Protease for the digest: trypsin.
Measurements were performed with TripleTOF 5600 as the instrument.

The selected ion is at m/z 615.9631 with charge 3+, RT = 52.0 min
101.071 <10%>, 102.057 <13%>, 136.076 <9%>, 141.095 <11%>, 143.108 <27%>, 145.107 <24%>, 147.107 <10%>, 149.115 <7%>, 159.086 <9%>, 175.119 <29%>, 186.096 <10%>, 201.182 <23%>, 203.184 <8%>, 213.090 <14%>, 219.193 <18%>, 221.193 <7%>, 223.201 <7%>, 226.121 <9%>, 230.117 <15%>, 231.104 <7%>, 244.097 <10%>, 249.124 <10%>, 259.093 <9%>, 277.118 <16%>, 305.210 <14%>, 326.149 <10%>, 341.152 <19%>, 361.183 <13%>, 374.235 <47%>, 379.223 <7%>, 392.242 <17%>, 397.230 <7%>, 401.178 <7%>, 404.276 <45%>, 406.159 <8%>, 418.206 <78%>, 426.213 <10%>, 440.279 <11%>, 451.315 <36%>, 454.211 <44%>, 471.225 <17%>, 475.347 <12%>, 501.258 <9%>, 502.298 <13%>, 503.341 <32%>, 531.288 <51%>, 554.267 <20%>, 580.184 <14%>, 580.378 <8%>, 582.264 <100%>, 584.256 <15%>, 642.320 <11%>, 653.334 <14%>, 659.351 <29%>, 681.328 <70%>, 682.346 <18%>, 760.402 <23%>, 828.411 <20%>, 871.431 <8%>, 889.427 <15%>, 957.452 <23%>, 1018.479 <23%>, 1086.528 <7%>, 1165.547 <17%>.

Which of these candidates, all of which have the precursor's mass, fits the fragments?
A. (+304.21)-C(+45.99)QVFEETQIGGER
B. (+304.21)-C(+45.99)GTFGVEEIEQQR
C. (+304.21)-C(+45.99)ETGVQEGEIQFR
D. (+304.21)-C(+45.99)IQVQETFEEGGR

Select A ((+304.21)-C(+45.99)QVFEETQIGGER). Looking at matched b and y ions, we get 14 for A, 2 for B, 2 for C and 3 for D.

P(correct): 0.99
Fragment ions: 101.071 (imm. Q), 175.119 (y1), 249.124 (int(FE-CO)), 259.093 (int(EE)), 277.118 (int(FE)), 305.210 (intact tag), 361.183 (y3), 401.178 (y4-NH3), 406.159 (int(FEE)), 418.206 (y4), 426.213 (a1), 454.211 (b1), 531.288 (y5), 554.267 (a2), 582.264 (b2), 642.320 (y6-NH3), 653.334 (a3), 659.351 (y6), 681.328 (b3), 760.402 (y7), 828.411 (b4), 871.431 (y8-H2O), 889.427 (y8), 957.452 (b5), 1018.479 (y9), 1165.547 (y10)